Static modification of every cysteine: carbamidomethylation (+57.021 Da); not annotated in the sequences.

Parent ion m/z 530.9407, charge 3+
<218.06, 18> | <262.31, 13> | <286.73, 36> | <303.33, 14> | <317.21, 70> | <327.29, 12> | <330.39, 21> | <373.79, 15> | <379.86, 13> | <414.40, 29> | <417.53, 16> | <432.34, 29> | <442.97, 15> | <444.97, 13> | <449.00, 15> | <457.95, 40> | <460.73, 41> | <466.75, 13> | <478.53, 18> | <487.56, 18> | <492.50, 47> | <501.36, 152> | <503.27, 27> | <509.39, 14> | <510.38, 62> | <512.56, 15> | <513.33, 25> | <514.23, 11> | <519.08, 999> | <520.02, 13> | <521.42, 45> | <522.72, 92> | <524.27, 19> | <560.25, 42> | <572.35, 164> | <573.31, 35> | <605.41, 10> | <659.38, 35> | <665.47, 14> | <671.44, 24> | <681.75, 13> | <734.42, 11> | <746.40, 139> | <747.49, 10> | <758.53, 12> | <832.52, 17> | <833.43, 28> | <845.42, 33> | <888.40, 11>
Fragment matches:
y5²⁺ 286.73
b8-H2O²⁺ 414.40
y9²⁺ 460.73
b10-H2O²⁺ 501.36
b10²⁺ 510.38
y5 572.35
y5 isotope 573.31
y6 659.38
b6 671.44
y7 746.40
y7 isotope 747.49
y8 833.43
b8 845.42
Proposed peptide: KNDISISSSSPNVSR, high
Modifications: none
Mass error: -0.4 ppm
Share of listed intensity explained: 31%
Bond coverage: 5 of 14
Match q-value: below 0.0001
Neutral mass: 1589.800 Da
Order taken from the database: K1-I6, P11-R15

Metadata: In terms of species, the sample is from Magallana gigas. Sample conditions: material: gill mitochondria; extract: phosphoprotein-enriched mitochondrial proteins. The peptides come from proteins digested with trypsin. Low-resolution MS/MS; allow 0.5 m/z on fragment masses.